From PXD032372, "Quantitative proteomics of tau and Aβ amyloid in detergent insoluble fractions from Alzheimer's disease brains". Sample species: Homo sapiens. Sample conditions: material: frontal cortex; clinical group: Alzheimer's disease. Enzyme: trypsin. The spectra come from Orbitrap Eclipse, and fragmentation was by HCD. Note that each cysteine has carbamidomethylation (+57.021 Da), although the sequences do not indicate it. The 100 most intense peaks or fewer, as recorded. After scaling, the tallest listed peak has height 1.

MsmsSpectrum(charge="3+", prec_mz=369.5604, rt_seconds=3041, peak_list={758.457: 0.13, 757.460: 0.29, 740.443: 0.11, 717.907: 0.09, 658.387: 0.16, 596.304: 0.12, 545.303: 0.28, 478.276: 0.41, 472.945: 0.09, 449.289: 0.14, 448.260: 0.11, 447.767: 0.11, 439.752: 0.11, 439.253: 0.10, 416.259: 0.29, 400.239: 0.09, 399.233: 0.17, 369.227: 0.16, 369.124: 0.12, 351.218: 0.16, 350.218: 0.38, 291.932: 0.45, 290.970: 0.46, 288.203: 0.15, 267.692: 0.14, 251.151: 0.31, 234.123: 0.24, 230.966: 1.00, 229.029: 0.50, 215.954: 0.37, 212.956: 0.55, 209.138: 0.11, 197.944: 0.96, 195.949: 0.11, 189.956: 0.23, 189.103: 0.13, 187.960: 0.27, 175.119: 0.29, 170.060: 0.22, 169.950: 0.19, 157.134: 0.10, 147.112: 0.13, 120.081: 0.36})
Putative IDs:
- VLHVLEQIR [99%]
PTMs: none
Elemental formula: C50H87N15O13
Monoisotopic mass: 1105.6608 Da
Mass error: -1.3 ppm
Cleavages seen: 7 of 8
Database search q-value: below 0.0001
From protein: Adenomatous polyposis coli protein 2 (APC2, O95996)
Protein positions: 370-378
What each peak is:
  350.218 b3
  416.259 y3
  757.460 y6
  175.119 y1
  545.303 y4
  399.233 y3-NH3
  351.218 b3 isotope
  658.387 y5
  288.203 y2
  449.289 b4
  758.457 y6 isotope
  740.443 y6-NH3
  447.767 y7++
  439.752 y7-NH3++ isotope
  439.253 y7-NH3++
  400.239 y3-NH3 isotope